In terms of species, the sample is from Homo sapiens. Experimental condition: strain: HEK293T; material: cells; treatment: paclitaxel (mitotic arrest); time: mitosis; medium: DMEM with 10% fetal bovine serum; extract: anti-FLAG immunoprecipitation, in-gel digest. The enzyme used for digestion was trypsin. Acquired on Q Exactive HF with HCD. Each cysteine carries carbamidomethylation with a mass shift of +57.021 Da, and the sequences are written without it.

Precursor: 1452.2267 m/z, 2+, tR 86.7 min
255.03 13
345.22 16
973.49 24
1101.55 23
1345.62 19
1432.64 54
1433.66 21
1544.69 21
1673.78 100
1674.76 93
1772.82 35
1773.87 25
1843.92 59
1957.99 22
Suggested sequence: SEANAVFDILAVLQSEDQEEIQEAVR
Match confidence: probable
Mods: none
Formula: C124H199N33O47
Matched intensity: 45%
Bond coverage: 6 of 25
Protein match: Nucleolar complex protein 4 homolog (NOC4L, Q9BVI4)
Position in protein: 26-51
Species: Homo sapiens
Residues the ladder does not order: S1-V12, L13-Q14, E16-D17, E19-E23, A24-R26
Identified fragments: 345.22 y3 | 973.49 y8 | 1101.55 y9 | 1345.62 y11 | 1432.64 y12 | 1673.78 y14